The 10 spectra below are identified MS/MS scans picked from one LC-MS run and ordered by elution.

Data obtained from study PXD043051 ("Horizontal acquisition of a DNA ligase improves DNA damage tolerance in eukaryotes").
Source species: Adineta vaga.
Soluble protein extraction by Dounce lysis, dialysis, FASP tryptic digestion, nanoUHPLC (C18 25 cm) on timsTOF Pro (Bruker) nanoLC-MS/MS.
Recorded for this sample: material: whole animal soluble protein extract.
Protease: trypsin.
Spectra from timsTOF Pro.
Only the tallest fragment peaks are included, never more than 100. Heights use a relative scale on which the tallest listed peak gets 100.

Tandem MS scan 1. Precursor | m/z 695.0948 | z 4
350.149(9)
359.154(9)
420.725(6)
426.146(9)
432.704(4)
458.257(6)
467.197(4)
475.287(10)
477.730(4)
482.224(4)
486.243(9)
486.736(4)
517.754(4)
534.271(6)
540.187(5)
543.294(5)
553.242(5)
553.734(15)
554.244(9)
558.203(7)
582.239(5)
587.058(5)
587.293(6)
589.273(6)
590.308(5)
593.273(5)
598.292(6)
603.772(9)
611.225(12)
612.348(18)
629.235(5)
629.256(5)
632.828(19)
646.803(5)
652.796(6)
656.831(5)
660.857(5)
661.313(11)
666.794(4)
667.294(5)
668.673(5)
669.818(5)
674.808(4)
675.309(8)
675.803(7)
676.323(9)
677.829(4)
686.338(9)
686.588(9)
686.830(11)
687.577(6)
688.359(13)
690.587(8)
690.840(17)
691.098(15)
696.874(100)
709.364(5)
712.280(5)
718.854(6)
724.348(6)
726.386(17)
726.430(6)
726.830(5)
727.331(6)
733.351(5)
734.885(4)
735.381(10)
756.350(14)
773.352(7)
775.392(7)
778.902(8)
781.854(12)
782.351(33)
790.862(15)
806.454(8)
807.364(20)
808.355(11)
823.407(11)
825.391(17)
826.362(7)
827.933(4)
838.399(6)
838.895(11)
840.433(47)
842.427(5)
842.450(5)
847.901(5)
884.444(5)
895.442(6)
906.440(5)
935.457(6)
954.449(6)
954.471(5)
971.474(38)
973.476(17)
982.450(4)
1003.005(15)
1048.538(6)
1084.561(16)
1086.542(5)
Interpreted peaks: int PHD 350.149 | y7^2 420.725 | y4-NH3 458.257 | y4 475.287 | y8-NH3^2 477.730 | y8^2 486.243 | y9-NH3^2 534.271 | b10-H2O^2 553.242 | b10-NH3^2 553.734 | b5-NH3 558.203 | int PHDVSG 593.273 | y5 612.348 | b6-NH3 629.235 | y11^2 656.831 | y18^3 668.673 | b13-H2O^2 674.808 | b13-NH3^2 675.309 | precursor-H2O^4 690.587 | precursor-NH3^4 690.840 | y6-NH3 709.364 | b14-H2O^2 724.348 | y6 726.386 | b14^2 733.351 | y13^2 734.885 | b7-H2O 756.350 | b15-H2O^2 781.854 | b15-NH3^2 782.351 | b15^2 790.862 | y7-NH3 823.407 | y15^2 827.933 | b16-H2O^2 838.399 | b16-NH3^2 838.895 | y7 840.433 | b17-NH3^2 895.442 | y8-NH3 954.449 | y8 971.474 | y9 1084.561
Likeliest peptide: QMNNSAKPHDVSGVDLLMNNHQSLK (90%)
Molecular formula: C115H189N37O39S2
Intensity explained: 42%
Observed mass: 2776.350 Da
Stretches of unproven order: Q1-K7, P8-D10, V11-S12, G13-V14, Q22-K25

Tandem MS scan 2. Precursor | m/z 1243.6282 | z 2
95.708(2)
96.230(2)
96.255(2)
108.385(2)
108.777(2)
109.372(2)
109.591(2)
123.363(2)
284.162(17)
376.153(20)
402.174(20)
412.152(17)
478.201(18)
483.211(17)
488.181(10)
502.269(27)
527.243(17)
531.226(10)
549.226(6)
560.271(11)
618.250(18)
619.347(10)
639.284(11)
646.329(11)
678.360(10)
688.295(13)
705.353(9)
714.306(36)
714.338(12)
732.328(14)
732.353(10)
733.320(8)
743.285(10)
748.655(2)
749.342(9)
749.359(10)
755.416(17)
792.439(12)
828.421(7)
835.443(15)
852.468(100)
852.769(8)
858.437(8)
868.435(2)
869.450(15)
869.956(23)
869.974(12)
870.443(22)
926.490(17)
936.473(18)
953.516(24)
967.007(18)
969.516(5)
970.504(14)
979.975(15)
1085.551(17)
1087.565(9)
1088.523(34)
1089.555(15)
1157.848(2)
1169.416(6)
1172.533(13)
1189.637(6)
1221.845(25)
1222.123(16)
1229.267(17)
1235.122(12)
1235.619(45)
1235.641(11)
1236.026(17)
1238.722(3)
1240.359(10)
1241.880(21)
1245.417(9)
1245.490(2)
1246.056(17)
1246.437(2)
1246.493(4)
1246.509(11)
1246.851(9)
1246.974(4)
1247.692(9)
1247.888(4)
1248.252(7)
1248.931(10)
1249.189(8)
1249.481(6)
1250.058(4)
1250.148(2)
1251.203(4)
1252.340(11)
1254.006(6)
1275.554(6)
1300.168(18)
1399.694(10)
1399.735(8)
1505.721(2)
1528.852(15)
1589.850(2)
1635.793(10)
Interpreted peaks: b4-H2O 402.174 | y5 502.269 | b5-H2O 531.226 | b5 549.226 | b6-H2O 618.250 | b7-NH3 732.328 | b7 749.342 | y8 755.416 | y9-NH3 835.443 | y9 852.468 | y17^2 869.450 | y17^2 iso1 869.956 | y10-NH3 936.473 | y10 953.516 | y19^2 969.516 | b10 1088.523 | precursor-NH3^2 1235.122
Likeliest peptide: FGNTESLPNKPNYATPPGVAAANR (90%)
Molecular formula: C109H168N32O35
Intensity explained: 30%
Observed mass: 2485.242 Da
Stretches of unproven order: F1-E5, S6-L7, P8-K10, P11-A14, P17-V19, A20-R24

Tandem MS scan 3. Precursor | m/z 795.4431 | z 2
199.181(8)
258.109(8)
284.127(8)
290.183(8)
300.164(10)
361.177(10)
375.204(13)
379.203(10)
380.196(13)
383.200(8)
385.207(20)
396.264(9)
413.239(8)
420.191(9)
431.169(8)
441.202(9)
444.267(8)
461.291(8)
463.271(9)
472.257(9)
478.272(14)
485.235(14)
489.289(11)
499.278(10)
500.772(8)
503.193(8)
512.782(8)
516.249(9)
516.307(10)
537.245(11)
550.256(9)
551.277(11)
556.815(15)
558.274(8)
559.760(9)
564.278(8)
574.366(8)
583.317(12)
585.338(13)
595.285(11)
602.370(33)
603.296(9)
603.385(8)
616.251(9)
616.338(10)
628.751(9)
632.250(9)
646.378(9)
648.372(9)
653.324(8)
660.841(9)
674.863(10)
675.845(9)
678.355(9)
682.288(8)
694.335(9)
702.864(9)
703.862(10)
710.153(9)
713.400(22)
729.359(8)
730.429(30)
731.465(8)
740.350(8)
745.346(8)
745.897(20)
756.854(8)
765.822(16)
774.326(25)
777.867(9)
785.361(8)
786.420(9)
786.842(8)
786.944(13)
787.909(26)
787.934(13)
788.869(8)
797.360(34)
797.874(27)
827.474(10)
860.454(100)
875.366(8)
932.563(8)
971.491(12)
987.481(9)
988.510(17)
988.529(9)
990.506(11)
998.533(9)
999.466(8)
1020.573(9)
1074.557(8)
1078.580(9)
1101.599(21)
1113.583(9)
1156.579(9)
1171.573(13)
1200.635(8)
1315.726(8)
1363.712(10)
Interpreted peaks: int PGE 284.127 | int NFI 375.204 | y3 379.203 | a4 461.291 | b4-NH3 472.257 | y4 478.272 | b4 489.289 | b10^2 556.815 | b5-NH3 585.338 | b5 602.370 | y11-NH3^2 616.338 | b6-NH3 713.400 | b6 730.429 | precursor-H2O^2 786.420 | precursor-NH3^2 786.944 | b7 827.474 | y8 860.454 | y9-NH3 971.491 | y9 988.510 | y10 1101.599
Likeliest peptide: KVNFIQPGEVVTMK (90%)
Molecular formula: C72H120N18O20S
Intensity explained: 32%
Observed mass: 1588.872 Da
Stretches of unproven order: K1-F4, G8-V10, T12-K14

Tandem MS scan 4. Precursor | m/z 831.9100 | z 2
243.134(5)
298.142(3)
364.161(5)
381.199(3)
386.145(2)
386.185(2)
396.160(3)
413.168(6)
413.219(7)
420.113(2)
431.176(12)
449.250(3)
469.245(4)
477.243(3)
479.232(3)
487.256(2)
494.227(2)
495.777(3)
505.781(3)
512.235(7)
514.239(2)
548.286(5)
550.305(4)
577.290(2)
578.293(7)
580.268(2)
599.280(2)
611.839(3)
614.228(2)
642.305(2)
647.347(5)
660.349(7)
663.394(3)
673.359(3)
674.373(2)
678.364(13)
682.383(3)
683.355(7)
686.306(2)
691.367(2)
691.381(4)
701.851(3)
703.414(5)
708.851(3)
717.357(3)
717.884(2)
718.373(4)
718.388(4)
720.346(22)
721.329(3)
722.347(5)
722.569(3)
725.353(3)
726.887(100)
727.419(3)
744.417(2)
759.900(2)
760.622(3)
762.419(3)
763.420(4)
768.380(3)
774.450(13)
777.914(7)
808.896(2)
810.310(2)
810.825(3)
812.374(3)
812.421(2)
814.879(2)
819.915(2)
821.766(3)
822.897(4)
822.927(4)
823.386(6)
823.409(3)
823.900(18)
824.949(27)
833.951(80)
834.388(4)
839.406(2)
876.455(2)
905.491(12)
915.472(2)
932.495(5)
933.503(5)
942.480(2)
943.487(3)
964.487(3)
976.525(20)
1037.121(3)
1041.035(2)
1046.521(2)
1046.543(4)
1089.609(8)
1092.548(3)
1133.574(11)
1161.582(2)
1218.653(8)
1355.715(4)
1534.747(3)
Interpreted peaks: b4-H2O 413.168 | y3 413.219 | b4 431.176 | b5-H2O 512.235 | y6 720.346 | b8-H2O 812.374 | precursor-H2O^2 822.897 | precursor-NH3^2 823.386 | y8-NH3 915.472 | y8 932.495 | y8 iso1 933.503 | b9 943.487 | y9 1046.543 | y10 1133.574
Likeliest peptide: DDVTVSNVLGSYTHR (90%)
Molecular formula: C70H111N21O26
Intensity explained: 15%
Observed mass: 1661.805 Da
Stretches of unproven order: D1-T4, V8-L9, G10-Y12, T13-R15

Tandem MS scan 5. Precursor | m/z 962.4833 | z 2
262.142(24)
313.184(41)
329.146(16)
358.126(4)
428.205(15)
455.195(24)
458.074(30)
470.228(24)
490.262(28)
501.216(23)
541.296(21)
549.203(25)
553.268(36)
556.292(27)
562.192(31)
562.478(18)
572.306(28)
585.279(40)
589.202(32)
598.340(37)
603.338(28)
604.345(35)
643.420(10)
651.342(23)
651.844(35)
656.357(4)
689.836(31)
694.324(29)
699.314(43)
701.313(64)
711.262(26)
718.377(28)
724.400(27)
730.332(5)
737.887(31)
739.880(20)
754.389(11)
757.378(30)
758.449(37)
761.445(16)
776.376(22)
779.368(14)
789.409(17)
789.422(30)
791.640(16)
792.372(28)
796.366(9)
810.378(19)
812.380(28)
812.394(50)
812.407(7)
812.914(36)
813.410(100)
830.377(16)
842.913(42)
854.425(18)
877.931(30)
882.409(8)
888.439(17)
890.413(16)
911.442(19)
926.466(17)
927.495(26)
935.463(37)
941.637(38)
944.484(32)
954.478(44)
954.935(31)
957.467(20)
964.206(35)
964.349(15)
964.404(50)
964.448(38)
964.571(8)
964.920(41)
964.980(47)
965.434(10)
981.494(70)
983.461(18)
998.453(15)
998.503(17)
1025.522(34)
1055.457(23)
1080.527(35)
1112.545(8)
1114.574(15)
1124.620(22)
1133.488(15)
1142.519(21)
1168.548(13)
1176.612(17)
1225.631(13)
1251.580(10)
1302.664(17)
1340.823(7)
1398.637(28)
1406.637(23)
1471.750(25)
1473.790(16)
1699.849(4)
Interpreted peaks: y4 490.262 | y5 603.338 | b6 699.314 | y6 718.377 | y7 789.409 | b7 812.394 | y14^2 812.914 | y8 926.466 | b9 998.503 | y9 1025.522 | y11 1225.631
Likeliest peptide: VAEFHDISVHADLDSLR (90%)
Molecular formula: C84H130N24O28
Intensity explained: 12%
Observed mass: 1922.952 Da
Stretches of unproven order: V1-E3, F4-D6, D14-R17

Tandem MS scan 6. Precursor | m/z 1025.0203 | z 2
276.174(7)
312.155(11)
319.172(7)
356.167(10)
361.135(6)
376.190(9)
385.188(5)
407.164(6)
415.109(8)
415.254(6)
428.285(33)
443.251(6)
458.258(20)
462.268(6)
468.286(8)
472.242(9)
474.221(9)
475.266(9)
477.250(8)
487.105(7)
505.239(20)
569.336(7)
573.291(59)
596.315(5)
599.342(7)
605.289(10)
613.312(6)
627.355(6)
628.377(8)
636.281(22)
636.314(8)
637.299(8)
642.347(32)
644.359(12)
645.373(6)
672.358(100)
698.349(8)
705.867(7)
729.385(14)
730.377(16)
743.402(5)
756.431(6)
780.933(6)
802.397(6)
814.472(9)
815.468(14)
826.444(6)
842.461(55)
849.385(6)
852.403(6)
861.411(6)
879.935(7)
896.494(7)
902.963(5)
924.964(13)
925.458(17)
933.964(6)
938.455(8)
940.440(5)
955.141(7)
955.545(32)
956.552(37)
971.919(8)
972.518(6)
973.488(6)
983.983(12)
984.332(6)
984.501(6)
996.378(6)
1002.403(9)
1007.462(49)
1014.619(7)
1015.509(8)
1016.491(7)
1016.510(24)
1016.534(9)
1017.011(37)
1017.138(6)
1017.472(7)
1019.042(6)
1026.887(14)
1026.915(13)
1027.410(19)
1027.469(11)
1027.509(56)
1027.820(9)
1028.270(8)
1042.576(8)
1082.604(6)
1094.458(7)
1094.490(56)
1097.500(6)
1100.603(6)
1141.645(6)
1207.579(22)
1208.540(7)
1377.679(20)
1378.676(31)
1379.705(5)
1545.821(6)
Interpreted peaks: y3 319.172 | y4 376.190 | b4 458.258 | int KEDV 472.242 | y5 505.239 | b5 573.291 | y6 636.281 | a6 644.359 | b6 672.358 | b7 729.385 | y15-NH3^2 730.377 | a8 814.472 | b8 842.461 | y8 849.385 | y17-NH3^2 852.403 | y18^2 924.964 | y18^2 iso1 925.458 | b9 955.545 | b9 iso1 956.552 | y10 1007.462 | precursor-NH3^2 1016.510 | precursor-NH3^2 iso1 1017.011 | b10 1042.576 | y11 1094.490 | y12 1207.579 | y14 1377.679 | y14 iso1 1378.676
Likeliest peptide: SLKEDVGLLSGTNVMEGSGR (99%)
Molecular formula: C84H145N25O32S
Intensity explained: 52%
Observed mass: 2048.026 Da
Stretches of unproven order: S1-L2, K3-E4, G11-T12, N13-V14, S18-R20

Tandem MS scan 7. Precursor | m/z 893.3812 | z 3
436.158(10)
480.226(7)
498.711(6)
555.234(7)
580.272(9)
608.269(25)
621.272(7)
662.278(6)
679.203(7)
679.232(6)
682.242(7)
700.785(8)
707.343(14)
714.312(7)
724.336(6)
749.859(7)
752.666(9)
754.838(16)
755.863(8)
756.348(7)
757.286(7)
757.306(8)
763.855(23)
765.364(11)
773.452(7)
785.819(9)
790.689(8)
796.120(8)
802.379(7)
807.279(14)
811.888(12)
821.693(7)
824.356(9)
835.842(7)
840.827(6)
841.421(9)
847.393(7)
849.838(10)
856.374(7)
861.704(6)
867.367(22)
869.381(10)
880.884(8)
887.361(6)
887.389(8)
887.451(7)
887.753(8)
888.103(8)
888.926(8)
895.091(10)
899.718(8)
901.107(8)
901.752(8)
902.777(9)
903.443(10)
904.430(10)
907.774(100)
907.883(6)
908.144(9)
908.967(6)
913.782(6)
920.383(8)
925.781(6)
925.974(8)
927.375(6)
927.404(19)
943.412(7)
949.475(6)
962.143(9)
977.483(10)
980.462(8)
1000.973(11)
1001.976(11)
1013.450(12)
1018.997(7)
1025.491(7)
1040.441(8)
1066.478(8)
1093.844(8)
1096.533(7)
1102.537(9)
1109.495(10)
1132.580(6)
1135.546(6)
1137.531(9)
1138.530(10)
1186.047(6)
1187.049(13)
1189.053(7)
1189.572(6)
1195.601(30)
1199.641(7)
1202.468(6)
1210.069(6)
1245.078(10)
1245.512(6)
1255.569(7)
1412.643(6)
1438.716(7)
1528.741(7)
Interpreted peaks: y5 608.269 | y11^2 700.785 | y6 707.343 | b7 807.279 | b14-H2O^2 840.827 | b14^2 849.838 | y7 867.367 | precursor-H2O^3 887.361 | b8 920.383 | y15-H2O^2 927.404 | y8 980.462 | y9 1109.495 | y20^2 1245.512
Likeliest peptide: TSDMNEEIKTEC[Carbamidomethyl]MELC[Carbamidomethyl]VTAC[Carbamidomethyl]EK (90%)
Molecular formula: C105H176N28O43S5
Intensity explained: 16%
Observed mass: 2677.122 Da
Stretches of unproven order: T1-S2, D3-E7, K9-E11, C12-M13, T18-K22

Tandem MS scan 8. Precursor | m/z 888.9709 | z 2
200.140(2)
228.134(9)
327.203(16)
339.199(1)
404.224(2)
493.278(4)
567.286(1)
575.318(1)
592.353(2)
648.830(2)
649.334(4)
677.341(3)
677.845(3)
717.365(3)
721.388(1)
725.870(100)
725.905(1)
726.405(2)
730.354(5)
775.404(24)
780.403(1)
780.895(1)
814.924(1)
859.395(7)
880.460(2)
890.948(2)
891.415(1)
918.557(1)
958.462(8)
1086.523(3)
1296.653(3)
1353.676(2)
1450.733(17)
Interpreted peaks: a2 200.140 | b2 228.134 | b3 327.203 | y3 404.224 | int PGPLQ 493.278 | y4 567.286 | y10^2 648.830 | y11^2 677.341 | y11^2 iso1 677.845 | y12-NH3^2 717.365 | y12^2 725.870 | y5 730.354 | y13^2 775.404 | y6 859.395 | precursor-NH3^2 880.460 | y7 958.462 | y8 1086.523 | y10 1296.653 | y11 1353.676 | y12 1450.733
Likeliest peptide: NLVPGPLQVEYYTQR (99%)
Molecular formula: C81H125N21O24
Intensity explained: 91%
Observed mass: 1775.927 Da
Stretches of unproven order: N1-L2, P6-L7, T13-R15

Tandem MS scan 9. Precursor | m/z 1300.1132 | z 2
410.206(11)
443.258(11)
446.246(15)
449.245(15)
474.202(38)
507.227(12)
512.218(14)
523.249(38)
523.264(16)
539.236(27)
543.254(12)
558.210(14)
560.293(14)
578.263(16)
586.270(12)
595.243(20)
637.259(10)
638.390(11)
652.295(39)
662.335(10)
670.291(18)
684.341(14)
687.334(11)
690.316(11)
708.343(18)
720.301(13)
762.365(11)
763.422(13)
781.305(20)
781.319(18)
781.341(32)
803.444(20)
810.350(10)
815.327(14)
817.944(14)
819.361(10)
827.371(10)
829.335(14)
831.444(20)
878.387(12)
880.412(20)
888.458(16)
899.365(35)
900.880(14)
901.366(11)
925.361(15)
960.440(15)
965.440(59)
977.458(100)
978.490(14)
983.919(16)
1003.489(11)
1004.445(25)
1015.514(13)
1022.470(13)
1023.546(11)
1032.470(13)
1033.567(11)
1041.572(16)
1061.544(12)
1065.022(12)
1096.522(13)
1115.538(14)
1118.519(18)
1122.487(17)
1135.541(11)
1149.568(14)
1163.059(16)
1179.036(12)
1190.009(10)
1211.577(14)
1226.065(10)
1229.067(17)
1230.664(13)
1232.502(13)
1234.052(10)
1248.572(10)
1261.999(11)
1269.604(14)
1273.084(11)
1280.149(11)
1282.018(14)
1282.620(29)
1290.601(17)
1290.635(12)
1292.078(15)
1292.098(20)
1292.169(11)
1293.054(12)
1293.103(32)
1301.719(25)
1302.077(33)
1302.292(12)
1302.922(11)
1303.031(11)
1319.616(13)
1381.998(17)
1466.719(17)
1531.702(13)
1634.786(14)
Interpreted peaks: y4 523.249 | b5 595.243 | y5 652.295 | b6-H2O 690.316 | b6 708.343 | y6 781.341 | b7-NH3 819.361 | y7 880.412 | y8-NH3 960.440 | b8 965.440 | y8 977.458 | b9-H2O 1004.445 | b9 1022.470 | y20-NH3^2 1096.522 | b10-NH3 1118.519 | b10 1135.541 | y15 1634.786
Likeliest peptide: EFNFGLQEGLTGTDLPVEENDFK (90%)
Molecular formula: C116H171N27O41
Intensity explained: 27%
Observed mass: 2598.212 Da
Stretches of unproven order: E1-G5, Q7-E8, T11-L15, N20-K23

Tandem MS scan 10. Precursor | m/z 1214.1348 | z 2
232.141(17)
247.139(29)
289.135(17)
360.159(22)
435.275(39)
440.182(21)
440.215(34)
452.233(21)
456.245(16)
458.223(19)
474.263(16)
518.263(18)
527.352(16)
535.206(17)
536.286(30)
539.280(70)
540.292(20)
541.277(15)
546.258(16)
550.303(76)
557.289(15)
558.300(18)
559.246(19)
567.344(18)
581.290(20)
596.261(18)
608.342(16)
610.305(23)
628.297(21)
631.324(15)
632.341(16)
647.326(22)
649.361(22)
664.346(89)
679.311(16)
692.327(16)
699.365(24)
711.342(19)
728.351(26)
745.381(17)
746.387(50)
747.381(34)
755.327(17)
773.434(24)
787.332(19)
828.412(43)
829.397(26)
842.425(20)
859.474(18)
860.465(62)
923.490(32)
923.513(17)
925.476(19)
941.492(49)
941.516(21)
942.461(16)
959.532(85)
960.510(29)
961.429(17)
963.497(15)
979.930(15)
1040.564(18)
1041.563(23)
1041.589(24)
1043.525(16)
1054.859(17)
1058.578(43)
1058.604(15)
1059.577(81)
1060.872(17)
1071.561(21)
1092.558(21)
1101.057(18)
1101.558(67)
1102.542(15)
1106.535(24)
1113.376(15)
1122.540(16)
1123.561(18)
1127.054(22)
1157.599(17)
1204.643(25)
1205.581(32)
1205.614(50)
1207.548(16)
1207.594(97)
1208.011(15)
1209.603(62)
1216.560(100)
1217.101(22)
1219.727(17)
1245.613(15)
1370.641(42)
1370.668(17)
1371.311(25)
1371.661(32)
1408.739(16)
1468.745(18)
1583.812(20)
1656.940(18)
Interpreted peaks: y2 232.141 | b4 435.275 | int NTEI 458.223 | y4 474.263 | b5 550.303 | b6-NH3 647.326 | b6 664.346 | y7 746.387 | y8-NH3 828.412 | b8 860.465 | b9-H2O 941.516 | b9 959.532 | y10-H2O 1041.563 | y10 1059.577 | y20-NH3^2 1092.558 | y20^2 1101.057 | y21^2 1157.599 | precursor-NH3^2 1205.614 | y13 1468.745
Likeliest peptide: LLHADNPVVFFDITVGNTEIGR (99%)
Molecular formula: C110H171N29O33
Intensity explained: 28%
Observed mass: 2426.255 Da
Stretches of unproven order: H3-A4, P7-V8, F10-D12, I13-V15, G16-T18, E19-I20, G21-R22